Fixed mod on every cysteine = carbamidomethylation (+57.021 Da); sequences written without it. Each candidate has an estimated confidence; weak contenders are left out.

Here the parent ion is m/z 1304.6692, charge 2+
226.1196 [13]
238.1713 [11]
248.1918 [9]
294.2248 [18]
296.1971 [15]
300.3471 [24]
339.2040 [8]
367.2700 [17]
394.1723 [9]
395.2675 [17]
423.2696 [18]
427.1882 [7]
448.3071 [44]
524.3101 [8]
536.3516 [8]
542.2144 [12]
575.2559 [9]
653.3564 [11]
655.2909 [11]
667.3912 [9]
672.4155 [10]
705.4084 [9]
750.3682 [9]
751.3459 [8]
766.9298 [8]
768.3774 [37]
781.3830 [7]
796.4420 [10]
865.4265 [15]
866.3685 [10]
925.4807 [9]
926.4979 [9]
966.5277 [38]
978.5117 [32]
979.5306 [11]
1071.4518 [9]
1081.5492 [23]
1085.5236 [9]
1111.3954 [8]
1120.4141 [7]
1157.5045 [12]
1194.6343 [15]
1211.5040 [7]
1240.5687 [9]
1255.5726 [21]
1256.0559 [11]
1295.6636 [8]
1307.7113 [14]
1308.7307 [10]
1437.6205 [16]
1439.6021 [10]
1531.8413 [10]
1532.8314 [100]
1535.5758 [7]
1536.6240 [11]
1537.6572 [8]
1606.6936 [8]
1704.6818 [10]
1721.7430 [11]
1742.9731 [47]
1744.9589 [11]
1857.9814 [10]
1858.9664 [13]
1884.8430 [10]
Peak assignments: y2+ +SK[Label:2H(4)] at 238.1713 | y4+ +PL at 448.3071 | y6+ +EQ at 705.4084 | y9+ +GGF at 966.5277 | y10+ +D at 1081.5492 | y11+ +L at 1194.6343 | y12+ +L at 1307.7113 | y14+ +PQ at 1532.8314 | y14++ at 766.9298 | y16+ +PL at 1742.9731 | y17+ +D at 1857.9814 | b3+ +IIS[Phospho] at 394.1723 | b7+ at 866.3685 | b3-H3PO4+ at 296.1971 | b4-H3PO4+ at 395.2675 | b5-H3PO4+ at 524.3101 | b6-H3PO4+ at 653.3564 | b7-H3PO4+ at 768.3774 | b8-H3PO4+ at 865.4265 | b9-H3PO4+ at 978.5117 | precursor-H2O++ at 1295.6636 | internal-PQ at 226.1196 | internal-LPQ at 339.2040
Match: IIS[Phospho]VEEDPLPQLLDGGFEQPLSK[Label:2H(4)] (very likely, 90%)
Modified residues: phosphorylation on S3 and a SILAC label on K23
Elemental formula: C114H179[2H]4N26O41P
Calculated monoisotopic mass: 2607.3023 Da
Precursor error: +8.3 ppm
Explained intensity: 53%
Protein match: EF-hand calcium-binding domain-containing protein 4B (CRACR2A, Q9BSW2)
Order not shown by the fragments: I1-S3, V4-E6, P8-L9, P10-Q11, G15-F17, E18-Q19, P20-L21, S22-K23

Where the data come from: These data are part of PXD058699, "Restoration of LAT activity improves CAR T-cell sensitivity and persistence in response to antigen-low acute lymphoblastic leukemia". Sampled organism(s): Homo sapiens. Experimental condition: strain: Jurkat (CD22BBz CAR clone) co-incubated with NALM6; material: cells; time: 15 min co-incubation; extract: phosphopeptides (TiO2 and Fe-NTA enrichment); fraction: high pH fraction 6. enzyme=trypsin. The measurements used Q Exactive HF-X as the mass spectrometer and HCD for fragmentation.